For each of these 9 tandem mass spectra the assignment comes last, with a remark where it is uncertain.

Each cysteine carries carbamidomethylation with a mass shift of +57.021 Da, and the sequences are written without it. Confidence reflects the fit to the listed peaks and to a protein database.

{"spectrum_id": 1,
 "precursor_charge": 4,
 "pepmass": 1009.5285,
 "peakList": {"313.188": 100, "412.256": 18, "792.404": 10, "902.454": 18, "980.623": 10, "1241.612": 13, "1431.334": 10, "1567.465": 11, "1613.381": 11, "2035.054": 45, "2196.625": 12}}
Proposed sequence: AQLVSCPGCMAVTSLLALKPLIENNLIDTEHVVVDSK (low)
Fragment annotation: 313.19 b3; 2035.05 y18; 412.26 b4

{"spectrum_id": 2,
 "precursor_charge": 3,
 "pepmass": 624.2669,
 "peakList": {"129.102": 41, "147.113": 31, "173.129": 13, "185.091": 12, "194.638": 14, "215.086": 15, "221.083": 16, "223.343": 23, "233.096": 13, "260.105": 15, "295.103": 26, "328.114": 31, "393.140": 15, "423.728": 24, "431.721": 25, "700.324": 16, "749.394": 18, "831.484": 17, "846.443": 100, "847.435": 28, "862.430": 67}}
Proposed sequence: AGMTGM[+15.9949]DDTEPDDIKMK (low); else AGM[+15.9949]TGMDDTEPDDIKMK (very low); else AGMTGMDDTEPDDIKM[+15.9949]K (very low)
Fragment annotation, assuming the first: 846.44 y7; 129.10 y1-H2O; 328.11 internal-PDD; 147.11 y1; 423.73 y7^2; 749.39 y6; 260.11 b3

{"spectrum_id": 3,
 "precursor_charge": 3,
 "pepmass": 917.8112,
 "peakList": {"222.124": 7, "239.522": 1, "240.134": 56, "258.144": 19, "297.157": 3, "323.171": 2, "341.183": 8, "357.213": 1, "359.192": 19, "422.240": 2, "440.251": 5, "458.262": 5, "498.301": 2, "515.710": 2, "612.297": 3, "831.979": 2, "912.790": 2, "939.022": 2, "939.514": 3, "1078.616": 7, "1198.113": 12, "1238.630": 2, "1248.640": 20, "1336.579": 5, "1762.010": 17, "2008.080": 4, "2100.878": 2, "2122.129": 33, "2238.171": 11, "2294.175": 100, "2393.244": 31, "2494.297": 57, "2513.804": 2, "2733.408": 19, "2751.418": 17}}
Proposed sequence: EKTVGDNMDVTVLRDGQLQHIQVR (high)
Chemical formula: C115H195N37O39S; Order not shown by the fragments: E1-K2, G5-D6, T11-D15, G16-R24
Fragment annotation: 2294.18 y20; 2494.30 y22; 240.13 b2-H2O; 2122.13 y18; 2393.24 y21; 258.14 b2; 359.19 b3; 2751.42 precursor; 1762.01 y15; 341.18 b3-H2O; 1078.62 y9; 440.25 b4-H2O; 458.26 b4; 2008.08 y17; 612.30 b6-H2O; 831.98 y14^2; 1238.63 y22-H2O^2; 939.02 y16^2; 498.30 y4-NH3

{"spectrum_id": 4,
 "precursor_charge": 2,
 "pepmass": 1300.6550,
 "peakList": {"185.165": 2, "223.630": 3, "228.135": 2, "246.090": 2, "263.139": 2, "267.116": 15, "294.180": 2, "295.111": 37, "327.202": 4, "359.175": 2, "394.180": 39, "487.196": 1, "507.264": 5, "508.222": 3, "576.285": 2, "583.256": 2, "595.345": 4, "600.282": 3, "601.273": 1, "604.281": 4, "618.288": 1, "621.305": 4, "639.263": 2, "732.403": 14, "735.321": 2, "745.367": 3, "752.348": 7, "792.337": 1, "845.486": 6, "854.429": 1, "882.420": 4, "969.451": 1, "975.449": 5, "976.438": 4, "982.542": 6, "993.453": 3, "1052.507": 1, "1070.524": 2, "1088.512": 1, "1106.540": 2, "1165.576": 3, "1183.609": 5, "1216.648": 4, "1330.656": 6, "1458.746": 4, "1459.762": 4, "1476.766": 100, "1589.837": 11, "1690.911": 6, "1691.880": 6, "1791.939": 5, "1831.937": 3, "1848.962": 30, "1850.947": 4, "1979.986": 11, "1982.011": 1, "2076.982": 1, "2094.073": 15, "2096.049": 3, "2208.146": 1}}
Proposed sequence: MYVINMGTTIPYSFHLHSTIFK (very high)
Chemical formula: C122H182N28O31S2; Order not shown by the fragments: M1-Y2, P11-Y12, S13-F14, S18-I20, F21-K22
Fragment annotation: 1476.77 y12; 394.18 b3; 295.11 b2; 1848.96 y16; 267.12 a2; 2094.07 y18; 732.40 y6; 1979.99 y17; 1589.84 y13; 752.35 b6; 845.49 y7; 982.54 y8; 1690.91 y14; 1791.94 y15; 507.26 b4; 327.20 internal-VIN; 621.31 b5; 1216.65 y10; 604.28 b5-NH3; 595.35 y5; 1458.75 y12-H2O; 1831.94 y16-NH3; 745.37 internal-PYSFHL; 993.45 b9-H2O; 359.18 internal-INM; 246.09 internal-NM; 1106.54 b10-H2O; 735.32 b6-NH3; 228.14 internal-IN; 263.14 internal-YV; 294.18 y2; 792.34 b7-NH3; 1088.51 b19-H2O^2

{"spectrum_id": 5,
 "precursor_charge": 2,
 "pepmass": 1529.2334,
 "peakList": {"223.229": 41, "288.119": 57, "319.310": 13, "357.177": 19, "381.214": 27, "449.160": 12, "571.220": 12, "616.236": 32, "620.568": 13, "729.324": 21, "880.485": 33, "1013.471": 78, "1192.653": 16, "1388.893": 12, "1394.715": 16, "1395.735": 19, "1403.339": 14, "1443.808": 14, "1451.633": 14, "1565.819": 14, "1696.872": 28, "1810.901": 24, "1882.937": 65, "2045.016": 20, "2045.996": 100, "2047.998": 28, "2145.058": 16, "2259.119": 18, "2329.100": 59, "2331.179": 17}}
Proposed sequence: DWANELANVYADMAVSDVNVSGNKISFK (high)
Chemical formula: C134H205N35O45S; Order not shown by the fragments: D1-E5, A7-V9, Y10-A11, D12-V15, S16-D17, V18-V20, S21-I25, S26-K28
Fragment annotation: 1013.47 b9; 880.49 y8; 616.24 b5; 381.21 y3; 1810.90 y17; 729.32 b6; 2045.02 y19; 357.18 internal-NEL; 1192.65 y11; 1394.72 y13

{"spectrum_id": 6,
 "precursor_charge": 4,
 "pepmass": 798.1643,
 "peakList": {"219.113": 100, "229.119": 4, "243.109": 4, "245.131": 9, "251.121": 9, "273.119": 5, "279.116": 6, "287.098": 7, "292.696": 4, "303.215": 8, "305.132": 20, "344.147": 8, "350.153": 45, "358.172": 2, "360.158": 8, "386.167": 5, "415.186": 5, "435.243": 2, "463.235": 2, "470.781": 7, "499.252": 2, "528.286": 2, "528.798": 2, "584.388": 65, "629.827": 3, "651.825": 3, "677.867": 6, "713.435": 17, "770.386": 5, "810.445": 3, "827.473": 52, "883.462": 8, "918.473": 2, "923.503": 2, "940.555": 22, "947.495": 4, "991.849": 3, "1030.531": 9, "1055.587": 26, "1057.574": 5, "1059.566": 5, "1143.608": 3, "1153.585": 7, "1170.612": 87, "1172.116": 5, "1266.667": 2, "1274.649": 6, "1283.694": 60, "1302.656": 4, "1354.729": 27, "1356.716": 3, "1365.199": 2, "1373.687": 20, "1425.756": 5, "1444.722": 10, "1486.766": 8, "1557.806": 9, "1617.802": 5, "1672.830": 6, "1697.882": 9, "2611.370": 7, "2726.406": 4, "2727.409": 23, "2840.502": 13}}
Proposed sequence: AFMIDGNVLDRLFTGNAALDDLNEPALKR (very high)
Chemical formula: C140H225N39O44S; Order not shown by the fragments: A1-F2, D5-D10, R11-F13, T14-N16, P25-L27, K28-R29
Fragment annotation: 219.11 b2; 1170.61 y10; 584.39 y5; 1283.69 y11; 827.47 y7; 350.15 b3; 1354.73 y12; 1055.59 y9; 2727.41 y25; 940.56 y8; 713.44 y6; 2840.50 y26; 1697.88 y16; 251.12 internal-FM-CO; 245.13 internal-MI; 344.15 internal-LDD; 360.16 internal-MID; 303.22 y2; 1153.59 y10-NH3; 470.78 y8^2; 287.10 internal-DGN; 279.12 internal-FM; 677.87 y12^2; 386.17 internal-DGNV; 1057.57 y19^2; 273.12 internal-TGN; 1425.76 y13; 229.12 internal-ID; 243.11 internal-GNA; 292.70 y5^2; 947.50 y26^3; 810.45 y7-NH3; 435.24 a4; 918.47 b17^2; 1266.67 y11-NH3; 463.24 b4

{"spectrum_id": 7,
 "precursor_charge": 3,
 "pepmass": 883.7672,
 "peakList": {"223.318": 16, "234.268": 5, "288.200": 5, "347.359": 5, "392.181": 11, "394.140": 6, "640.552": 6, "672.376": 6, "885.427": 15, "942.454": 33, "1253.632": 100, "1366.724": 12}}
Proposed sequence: MFDM[+15.9949]WSEVLKLPTIGPMYAFTR (low); else M[+15.9949]FDMWSEVLKLPTIGPMYAFTR (very low)
Fragment annotation, assuming the first: 1253.63 y11; 942.45 y8; 885.43 y7; 1366.72 y12; 394.14 b3

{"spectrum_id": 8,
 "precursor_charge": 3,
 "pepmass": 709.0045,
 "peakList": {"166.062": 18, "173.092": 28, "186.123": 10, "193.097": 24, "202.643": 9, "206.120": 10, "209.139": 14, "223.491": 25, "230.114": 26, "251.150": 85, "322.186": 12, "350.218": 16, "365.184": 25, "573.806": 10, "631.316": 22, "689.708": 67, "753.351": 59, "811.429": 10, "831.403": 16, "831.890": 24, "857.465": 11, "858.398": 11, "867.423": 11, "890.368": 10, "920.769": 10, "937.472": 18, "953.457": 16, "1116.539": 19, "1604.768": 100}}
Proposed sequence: TAGYQVEDDAVNDTARFPR (high)
Chemical formula: C90H137N27O33; Order not shown by the fragments: T1-A2, Y4-Q5, E7-D8, A10-R19
Fragment annotation: 1604.77 y14; 753.35 y13^2; 173.09 b2; 230.11 b3; 631.32 y11^2; 858.40 y15-NH3^2; 573.81 y10^2

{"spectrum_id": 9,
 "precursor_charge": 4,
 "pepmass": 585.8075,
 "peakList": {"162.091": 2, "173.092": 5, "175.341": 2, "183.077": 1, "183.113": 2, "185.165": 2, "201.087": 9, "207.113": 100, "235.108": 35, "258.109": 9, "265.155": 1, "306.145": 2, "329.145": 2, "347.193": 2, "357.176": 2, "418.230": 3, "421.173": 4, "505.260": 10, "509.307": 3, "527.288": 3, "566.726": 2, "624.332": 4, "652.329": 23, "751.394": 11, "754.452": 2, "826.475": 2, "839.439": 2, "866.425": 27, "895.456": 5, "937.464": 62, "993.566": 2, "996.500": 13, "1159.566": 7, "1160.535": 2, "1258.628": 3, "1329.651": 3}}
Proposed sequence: VGAEAGADIVKAVYTGDVDSFKK (high)
Chemical formula: C104H166N26O35; Order not shown by the fragments: V1-E4, A5-K11, G16-V18, S20-K23
Fragment annotation: 996.50 y9; 1159.57 y10; 895.46 y8; 624.33 y5; 1258.63 y11; 1329.65 y12; 509.31 y4; 357.18 b4

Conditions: The sample material stems from Nitrososphaera viennensis EN76. Enzymatic digestion was performed using trypsin. The data come from Q Exactive Plus. Charge deconvolution was applied to those fragments whose charge was readable.